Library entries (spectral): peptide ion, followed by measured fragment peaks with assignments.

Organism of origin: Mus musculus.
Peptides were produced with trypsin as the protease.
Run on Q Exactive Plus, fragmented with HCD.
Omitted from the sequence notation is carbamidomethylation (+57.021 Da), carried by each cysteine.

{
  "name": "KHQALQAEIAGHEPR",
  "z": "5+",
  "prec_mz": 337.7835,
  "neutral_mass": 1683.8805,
  "peak_list": [[120.081,512],[128.107,188],[129.066,62],[129.102,161],[130.050,67],[130.086,59],[136.076,135],[143.118,35],[147.113,151],[155.081,39],[157.133,114],[158.091,57,"y1-NH3+"],[159.076,158],[167.093,45],[173.128,964],[175.119,380,"y1+"],[183.112,41],[185.128,63],[185.164,58],[187.071,51],[195.088,76],[195.186,101],[197.128,88],[199.181,85],[201.123,323],[207.113,49],[209.128,34],[215.139,60],[223.180,108],[227.175,41],[231.123,35],[233.165,32],[244.166,78],[248.114,38],[249.098,31],[251.147,45],[253.165,58],[255.145,33,"y2-NH3+"],[257.160,34],[260.196,80],[262.150,52],[266.122,80,"internal AGH"],[267.109,48],[267.162,43],[269.640,186,"y4++"],[272.172,523,"y2+"],[274.185,39],[275.677,70],[286.150,31],[288.200,60],[289.674,53,"b5++"],[291.159,43],[298.150,141,"y5++"],[298.186,51],[302.125,33],[319.150,56],[320.184,52],[324.179,38],[333.669,184,"y6++"],[345.189,45,"b6-NH3++"],[358.206,32],[359.239,38],[365.156,80],[371.239,31],[373.280,40],[375.235,452],[377.193,60,"b3-NH3+"],[380.707,34,"b7-NH3++"],[387.197,41],[389.215,65],[390.210,80,"y7++"],[395.166,51,"internal AGHE"],[399.234,49],[401.214,134,"y3+"],[405.209,253],[407.206,40],[415.192,48],[445.727,53,"y8-H2O++"],[448.224,69],[456.292,47],[459.275,37],[461.278,35],[465.256,62,"b4+"],[474.303,1000],[488.327,105],[490.263,67],[500.284,144],[503.319,32],[505.250,31],[518.295,83],[528.277,335],[538.274,53,"y4+"],[545.329,40],[561.313,70,"b5-NH3+"],[562.257,71],[574.360,32],[576.286,91],[595.294,164,"y5+"],[616.304,51],[666.331,154,"y6+"]]
}
Confidence: 0.99

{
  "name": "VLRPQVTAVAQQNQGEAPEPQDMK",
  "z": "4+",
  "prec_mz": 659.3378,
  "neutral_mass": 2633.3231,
  "peak_list": [[185.128,183],[185.165,106,"a2+"],[197.129,64],[199.107,126,"internal PE-CO"],[200.102,173,"internal AQ"],[201.123,40,"internal VT"],[213.160,37,"b2+"],[215.139,39],[217.137,154],[226.082,90],[226.118,149,"internal PQ"],[227.102,129,"internal PE"],[240.098,87],[240.134,33],[241.082,32],[242.149,72,"internal AVA"],[243.109,91,"internal QN"],[243.134,37],[244.165,32],[249.159,205],[257.125,70,"internal QQ"],[258.146,125],[272.161,42,"internal VTA"],[276.155,118],[278.154,188,"y2+"],[313.186,101],[315.129,33,"internal QGE"],[328.164,37,"internal AQQ"],[341.145,312,"internal PQD"],[347.224,43,"b6++"],[355.196,52],[369.261,113,"b3+"],[371.165,34,"internal QQN"],[375.226,42],[388.742,107,"b7-H2O++"],[393.181,129,"y3+"],[394.716,39],[397.747,130,"b7++"],[422.696,81,"y7++"],[424.260,168,"b8-H2O++"],[433.266,116,"b8++"],[458.202,82],[482.797,35,"b9++"],[488.295,33],[521.239,34,"y4+"],[526.742,34],[539.223,41],[567.241,87,"internal PEPQD"],[570.258,35],[574.223,61],[594.374,236,"b5+"],[618.291,1000,"y5+"],[621.238,37],[632.789,33],[642.316,33],[650.356,81],[651.345,236],[665.446,121,"a6+"],[693.440,196,"b6+"],[703.373,113],[711.833,35],[712.345,66],[741.207,77],[743.417,35],[747.336,66,"y6+"],[774.409,86],[794.488,99,"b7+"],[831.430,407],[832.902,109],[833.414,36],[837.531,91,"a8+"],[844.386,682,"y7+"],[854.291,92],[865.525,537,"b8+"],[888.426,36],[907.399,34],[912.443,38],[915.428,245,"y8+"],[927.489,101],[928.495,105],[932.452,39],[936.599,126,"a9+"],[937.444,42],[941.526,88],[944.510,94,"b18++"],[964.591,352,"b9+"],[1031.540,89],[1035.639,151,"b10+"],[1040.591,40],[1041.594,116],[1044.468,33,"y9+"],[1052.484,105],[1075.562,304],[1101.490,186,"y10+"],[1163.690,97,"b11+"],[1165.566,83],[1170.652,117],[1206.606,42],[1291.759,37,"b12+"],[1422.669,41]]
}
Confidence: 0.99

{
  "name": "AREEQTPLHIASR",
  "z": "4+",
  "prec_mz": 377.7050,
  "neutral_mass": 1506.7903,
  "peak_list": [[108.844,23],[110.064,46],[110.072,998,"immonium H"],[110.079,40],[112.087,26,"immonium R-NH3"],[119.470,31],[129.066,29],[129.102,126],[130.050,25],[138.066,51],[140.070,24],[157.108,43,"y1-H2O+"],[157.507,27],[158.092,31,"y1-NH3+"],[165.674,24],[166.060,23],[167.081,122],[171.112,52],[175.119,227,"y1+"],[183.149,364,"internal PL-CO"],[185.092,119],[211.119,398,"b2-NH3+"],[211.142,72,"internal PL"],[223.155,166,"internal LH-CO"],[228.145,246,"b2+"],[235.808,27],[240.099,27],[241.081,44],[243.620,29,"b4++"],[245.125,57,"y2-NH3+"],[251.151,226,"internal LH"],[255.500,21],[262.151,258,"y2+"],[292.169,308,"y5++"],[316.160,31,"y3-NH3+"],[329.192,140,"a3+"],[333.188,1000,"y3+"],[335.169,38],[348.204,166,"internal PLH"],[348.713,35,"y6++"],[357.189,274,"b3+"],[387.199,30],[397.236,167,"y7++"],[446.272,874,"y4+"],[446.321,23],[447.760,38,"y8++"],[448.268,48],[458.235,257,"a4+"],[459.232,28],[461.288,30,"internal PLHI"],[468.219,43,"b4-H2O+"],[485.247,42],[486.229,562,"b4+"],[503.256,379],[563.248,35],[566.301,35,"y5-NH3+"],[583.330,947,"y5+"],[587.295,38],[614.288,376,"b5+"],[654.320,46],[696.417,257,"y6+"],[706.387,33],[793.475,35,"y7+"],[890.434,36],[907.459,34,"b8-H2O+"]]
}
Confidence: 0.99

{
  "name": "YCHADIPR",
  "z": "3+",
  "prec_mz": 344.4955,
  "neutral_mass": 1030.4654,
  "peak_list": [[72.081,70],[74.061,11],[84.045,52],[84.081,134],[86.097,1000,"immonium L/I"],[91.055,23],[97.448,11],[101.071,13],[102.055,24],[104.053,21],[110.072,107,"immonium H"],[112.087,20,"immonium R-NH3"],[112.112,11],[115.087,18],[116.071,13],[119.049,54],[120.081,26],[129.102,103],[130.086,61],[133.043,12,"immonium C(cam)"],[136.076,379,"immonium Y"],[141.102,48],[143.118,13],[147.044,64],[147.113,95],[153.102,47],[157.134,128],[158.092,27,"y1-NH3+"],[159.091,21],[169.097,28],[169.133,45],[173.128,13],[175.119,162,"y1+"],[181.097,45],[183.113,11],[185.129,66],[189.087,15],[195.149,13],[197.128,25],[199.181,121],[201.123,19],[204.134,41],[205.629,12],[209.103,14,"internal HA"],[215.139,11],[225.123,10],[227.176,24],[244.165,21],[253.075,27],[254.147,27],[255.145,51,"y2-NH3+"],[258.145,14],[260.197,11],[270.102,21,"internal CH-CO"],[272.172,161,"y2+"],[281.070,46],[288.202,14],[291.168,10],[298.097,76,"internal CH"],[304.161,16],[312.177,13],[318.676,13],[319.161,57],[324.127,17],[354.693,50,"y6++"],[358.690,37],[359.240,15],[367.203,59],[369.135,16,"internal CHA"],[375.235,11],[383.210,21],[385.256,90,"y3+"],[394.174,27],[394.217,13],[402.722,196],[417.244,11],[426.197,26,"y7-NH3++"],[432.244,21],[434.708,25,"y7++"],[444.219,11],[459.263,99],[461.163,23,"b3+"],[467.137,11],[472.325,16],[484.159,37,"internal CHAD"],[489.275,10],[490.267,26],[500.282,43,"y4+"],[503.282,44],[504.278,66],[507.258,23],[512.284,24],[571.318,129,"y5+"],[574.325,46],[575.313,90],[589.338,19],[619.318,46],[647.223,18,"b5+"]]
}
Confidence: 0.99

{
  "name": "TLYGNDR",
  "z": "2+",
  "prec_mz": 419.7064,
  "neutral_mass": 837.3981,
  "peak_list": [[60.045,43],[69.360,13],[69.365,24],[70.066,277],[71.086,28],[72.081,98],[74.061,91,"a1+"],[84.045,81],[84.081,136],[85.102,13],[86.097,352,"immonium L/I"],[87.056,23,"immonium N"],[88.040,16,"immonium D"],[101.071,111],[102.056,40],[104.053,38],[110.072,122],[112.087,42,"immonium R-NH3"],[113.071,13],[115.087,15],[116.071,18],[120.081,48],[129.102,139],[130.087,47],[136.076,213,"immonium Y"],[140.071,20],[142.123,19],[143.118,57],[147.113,86],[149.024,25],[157.109,13,"y1-H2O+"],[158.093,35,"y1-NH3+"],[169.134,20],[171.113,13],[175.072,15],[175.119,313,"y1+"],[181.109,13],[183.149,23],[185.093,18],[187.144,1000,"a2+"],[196.146,11],[197.129,21,"b2-H2O+"],[209.105,25],[212.103,37],[215.139,132,"b2+"],[217.135,13],[249.161,16],[262.152,32],[273.120,16,"y2-NH3+"],[290.145,15,"y2+"],[304.161,25],[310.176,18],[341.145,17],[355.169,19],[361.184,18],[362.197,15],[363.681,91],[369.188,16],[370.712,15],[386.214,66],[401.229,15],[402.216,23],[404.189,18,"y3+"],[410.730,26],[433.259,13],[434.204,19],[444.184,15,"y4-NH3+"],[461.210,192,"y4+"],[464.219,13],[477.241,15],[490.226,20],[515.258,32],[531.293,25],[580.270,16],[597.262,12],[607.250,38,"y5-NH3+"],[619.314,12],[624.273,531,"y5+"],[629.298,66],[630.392,21],[701.429,27],[726.349,23],[737.353,14,"y6+"]]
}
Confidence: 0.99

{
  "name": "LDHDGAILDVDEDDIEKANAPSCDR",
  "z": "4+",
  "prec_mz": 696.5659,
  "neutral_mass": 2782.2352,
  "peak_list": [[199.071,64],[199.180,63,"internal IL-CO"],[201.123,636,"a2+"],[211.144,58],[213.086,95],[213.159,72],[215.103,103,"internal DV"],[216.097,89],[217.082,103,"y3-NH3++"],[226.119,74],[227.175,61,"internal IL"],[228.133,74],[229.118,621,"b2+"],[233.129,63],[240.133,77,"internal EK-H2O"],[242.114,500],[242.150,74,"internal GAI"],[243.136,64],[245.076,231,"internal DE"],[253.092,73,"internal DH"],[256.167,67],[258.145,273,"internal EK"],[260.124,295],[260.197,292],[284.169,65],[285.156,66],[288.203,75],[302.098,189],[310.175,80],[317.633,109,"y5++"],[330.130,59,"internal DVD"],[331.160,394],[357.176,60,"internal DGAI"],[398.720,79],[426.238,63],[467.233,62],[475.131,240,"internal DEDD"],[481.201,83,"b4+"],[496.177,62],[537.205,279,"y4+"],[538.215,65,"b5+"],[550.295,106],[581.263,95,"a6+"],[609.259,730,"b6+"],[612.311,491],[632.328,81],[634.255,985,"y5+"],[637.249,98],[641.828,97],[661.368,106],[676.345,175],[687.294,73,"y6-H2O+"],[687.837,83],[688.315,77,"y12++"],[694.350,187,"a7+"],[705.295,323,"y6+"],[722.344,1000,"b7+"],[736.917,218],[745.831,99,"y13++"],[777.391,263],[791.351,72],[802.322,81,"y7-NH3+"],[816.441,67],[817.449,214],[818.454,242],[819.338,377,"y7+"],[824.428,104],[829.418,82],[835.437,326,"b8+"],[860.447,112],[867.864,234,"y15++"],[876.450,59],[877.444,83],[890.377,603,"y8+"],[894.971,80],[923.491,65],[936.427,289],[945.487,104],[946.491,587],[947.491,876],[950.457,764,"b9+"],[951.478,287],[974.911,60,"y17++"],[975.535,58],[989.480,83],[991.493,172],[1000.489,78],[1013.498,82],[1018.474,330,"y9+"],[1034.511,358],[1049.516,208,"b10+"],[1058.581,71],[1059.586,376],[1060.573,627],[1131.623,385],[1147.515,213,"y10+"],[1148.538,81],[1163.550,68],[1164.567,112,"b11+"],[1202.654,269]]
}
Confidence: 0.99